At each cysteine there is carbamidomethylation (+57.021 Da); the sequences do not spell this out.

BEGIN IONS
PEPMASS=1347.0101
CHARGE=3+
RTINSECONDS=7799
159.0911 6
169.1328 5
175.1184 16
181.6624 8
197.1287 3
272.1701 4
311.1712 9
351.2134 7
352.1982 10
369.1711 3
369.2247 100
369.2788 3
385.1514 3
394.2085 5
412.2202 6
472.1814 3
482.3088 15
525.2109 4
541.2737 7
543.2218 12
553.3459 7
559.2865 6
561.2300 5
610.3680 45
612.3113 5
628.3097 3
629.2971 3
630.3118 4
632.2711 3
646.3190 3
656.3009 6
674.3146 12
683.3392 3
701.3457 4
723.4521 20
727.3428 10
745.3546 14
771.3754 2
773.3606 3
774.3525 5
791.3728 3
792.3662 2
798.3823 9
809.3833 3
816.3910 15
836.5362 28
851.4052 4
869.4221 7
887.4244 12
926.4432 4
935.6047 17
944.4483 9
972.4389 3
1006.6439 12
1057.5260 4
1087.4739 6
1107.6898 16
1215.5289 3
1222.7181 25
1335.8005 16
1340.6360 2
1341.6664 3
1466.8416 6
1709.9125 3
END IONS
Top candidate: DTWSALAAAGLDSVPVNTFSYYDQMLDTAVLLGALPPR, firm, 99%
Modifications: none; Elemental formula: C183H280N44O57S; Monoisotopic mass: 4038.0085 Da; Precursor mass error: +0.0 ppm; Share of listed intensity explained: 85%; From protein: 5-methyltetrahydropteroyltriglutamate--homocysteine methyltransferase (metE, P9WK07); Species: Mycobacterium tuberculosis; Precursor neutral mass: 4038.008 Da; Order not fixed by the main ion series: D1-A5, D12-Y22, D23-Q24
Fragment ions: 369.22 is y3; 610.37 is y6; 836.54 is y8; 1222.72 is y12; 723.45 is y7; 935.60 is y9; 1107.69 is y11; 1335.80 is y13; 175.12 is y1; 482.31 is y4; 816.39 is b8; 745.35 is b7; 674.31 is b6; 1006.64 is y10; 887.42 is b9; 543.22 is b5-18; 352.20 is y3-17; 727.34 is b7-18; 798.38 is b8-18; 944.45 is b10; 311.17 is PVN internal; 553.35 is y5; 351.21 is y3-18; 869.42 is b9-18; 559.29 is PVNTF internal; 159.09 is immonium W; 412.22 is PVNT internal; 1466.84 is y14; 656.30 is b6-18; 561.23 is b5; 169.13 is VP-28 internal; 926.44 is b10-18; 1057.53 is b11; 272.17 is y2; 472.18 is b4-18; 197.13 is VP internal; 646.32 is a6; 385.15 is b3-18; 1709.91 is y16

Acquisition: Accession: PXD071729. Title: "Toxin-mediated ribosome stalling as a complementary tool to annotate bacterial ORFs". The sample was prepared from Mycobacterium tuberculosis H37Rv. Digestion: trypsin. Acquisition was done on Orbitrap Eclipse.